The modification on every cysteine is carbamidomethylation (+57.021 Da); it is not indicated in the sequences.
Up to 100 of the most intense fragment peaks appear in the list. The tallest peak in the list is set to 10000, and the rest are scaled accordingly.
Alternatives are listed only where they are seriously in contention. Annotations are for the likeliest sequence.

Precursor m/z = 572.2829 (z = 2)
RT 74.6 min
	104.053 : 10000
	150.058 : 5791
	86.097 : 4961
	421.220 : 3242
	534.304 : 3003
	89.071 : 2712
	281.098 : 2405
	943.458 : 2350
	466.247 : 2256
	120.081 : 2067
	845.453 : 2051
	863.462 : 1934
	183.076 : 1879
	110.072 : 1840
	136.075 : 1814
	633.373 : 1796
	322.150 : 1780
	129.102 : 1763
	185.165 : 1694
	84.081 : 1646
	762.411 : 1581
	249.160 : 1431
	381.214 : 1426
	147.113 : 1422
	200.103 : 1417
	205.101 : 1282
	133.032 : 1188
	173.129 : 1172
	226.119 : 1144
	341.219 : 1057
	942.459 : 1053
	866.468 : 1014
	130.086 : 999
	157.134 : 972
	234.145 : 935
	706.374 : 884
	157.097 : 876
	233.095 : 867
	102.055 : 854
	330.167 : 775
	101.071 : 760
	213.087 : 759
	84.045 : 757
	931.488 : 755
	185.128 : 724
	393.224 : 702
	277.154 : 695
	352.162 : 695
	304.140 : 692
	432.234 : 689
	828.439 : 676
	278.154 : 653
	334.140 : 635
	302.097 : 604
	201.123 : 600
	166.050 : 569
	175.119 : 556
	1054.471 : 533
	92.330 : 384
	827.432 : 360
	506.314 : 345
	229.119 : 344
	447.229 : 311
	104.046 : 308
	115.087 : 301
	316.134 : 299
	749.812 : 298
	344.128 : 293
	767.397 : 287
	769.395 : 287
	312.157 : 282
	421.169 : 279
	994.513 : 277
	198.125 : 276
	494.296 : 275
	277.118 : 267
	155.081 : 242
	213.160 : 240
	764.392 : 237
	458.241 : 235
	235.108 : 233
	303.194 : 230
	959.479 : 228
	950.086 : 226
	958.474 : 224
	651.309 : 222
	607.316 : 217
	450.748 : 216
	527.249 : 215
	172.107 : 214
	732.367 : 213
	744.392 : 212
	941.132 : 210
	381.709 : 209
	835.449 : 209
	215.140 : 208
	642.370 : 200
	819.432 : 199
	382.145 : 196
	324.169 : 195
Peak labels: 150.058 [y1], 281.098 [y2], 382.145 [y3], 959.479 [y8], 322.150 [b3], 421.220 [b4], 534.304 [b5], 633.373 [b6], 762.411 [b7], 381.709 [b7++], 863.462 [b8], 432.234 [b8++], 994.513 [b9], 304.140 [b3-H2O], 845.453 [b8-H2O], 157.097 [a2], 393.224 [a4], 185.165 [VI-CO internal], 201.123 [VE-CO internal], 205.101 [TM-CO internal], 213.160 [VI internal], 229.119 [VE internal], 233.095 [TM internal], 312.157 [VET-H2O internal], 324.169 [SHV internal], 330.167 [VET internal], 84.045 [imm. E-H2O], 86.097 [imm. L/I], 102.055 [imm. E], 104.053 [imm. M], 110.072 [imm. H]
Leading candidate: PSHVIVETMM
Match confidence: 99%
Elemental formula: C49H82N12O15S2
Calculated mass: 1142.5464 Da
Mass error: +4.2 ppm
Intensity explained: 51%
Backbone bonds with an ion: 8 of 9
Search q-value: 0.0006
Protein: Sodium- and chloride-dependent taurine transporter (Slc6a6, O35316)
Species: Mus musculus
Observed mass: 1142.551 Da
Residues whose order the peaks leave open: P1-S2

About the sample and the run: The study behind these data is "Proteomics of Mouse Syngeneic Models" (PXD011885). The biological material was derived from Mus musculus. Experimental condition: strain: LLCsr; tumor type: lung cancer; extract: membrane-enriched fraction. Enzyme: trypsin. Recorded with HCD fragmentation (instrument: Q Exactive).